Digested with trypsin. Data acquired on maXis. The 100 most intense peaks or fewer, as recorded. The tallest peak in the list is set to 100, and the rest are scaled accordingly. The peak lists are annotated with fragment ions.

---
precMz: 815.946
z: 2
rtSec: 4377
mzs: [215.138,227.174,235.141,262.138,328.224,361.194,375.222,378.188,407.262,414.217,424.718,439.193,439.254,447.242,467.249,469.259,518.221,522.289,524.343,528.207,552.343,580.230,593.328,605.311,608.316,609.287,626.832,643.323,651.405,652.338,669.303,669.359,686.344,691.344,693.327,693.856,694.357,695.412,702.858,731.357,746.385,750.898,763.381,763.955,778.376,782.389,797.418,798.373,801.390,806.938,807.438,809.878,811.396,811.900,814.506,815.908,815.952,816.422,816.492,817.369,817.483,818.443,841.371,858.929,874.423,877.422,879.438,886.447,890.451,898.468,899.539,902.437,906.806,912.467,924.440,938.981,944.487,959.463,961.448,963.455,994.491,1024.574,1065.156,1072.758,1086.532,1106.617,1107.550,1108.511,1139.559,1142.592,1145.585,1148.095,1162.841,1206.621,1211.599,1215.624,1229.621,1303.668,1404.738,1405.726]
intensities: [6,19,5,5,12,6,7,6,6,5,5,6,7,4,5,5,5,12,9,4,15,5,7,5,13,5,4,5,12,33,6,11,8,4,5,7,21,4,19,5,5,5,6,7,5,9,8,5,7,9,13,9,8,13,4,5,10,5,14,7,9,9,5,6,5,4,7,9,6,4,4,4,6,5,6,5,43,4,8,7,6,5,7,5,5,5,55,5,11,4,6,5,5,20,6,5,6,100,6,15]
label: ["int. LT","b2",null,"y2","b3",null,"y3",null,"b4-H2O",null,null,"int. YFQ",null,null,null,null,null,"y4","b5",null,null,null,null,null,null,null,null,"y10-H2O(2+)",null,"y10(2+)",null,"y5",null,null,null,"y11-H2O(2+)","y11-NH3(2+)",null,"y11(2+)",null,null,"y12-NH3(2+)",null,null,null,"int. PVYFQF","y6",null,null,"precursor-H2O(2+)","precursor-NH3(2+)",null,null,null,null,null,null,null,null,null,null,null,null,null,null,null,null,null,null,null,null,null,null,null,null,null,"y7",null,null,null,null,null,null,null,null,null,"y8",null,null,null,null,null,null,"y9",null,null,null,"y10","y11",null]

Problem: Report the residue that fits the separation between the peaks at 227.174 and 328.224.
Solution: The gap is 101.050, which matches threonine (T), residue mass 101.048.

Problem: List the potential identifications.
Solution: {"LLTPVYFQFFLDK": 0.99}

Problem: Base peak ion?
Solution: The peak at m/z 1303.668 comes from y10, that is, the last 10 residues (PVYFQFFLDK), charge 1+.

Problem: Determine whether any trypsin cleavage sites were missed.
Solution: Missed sites: 0.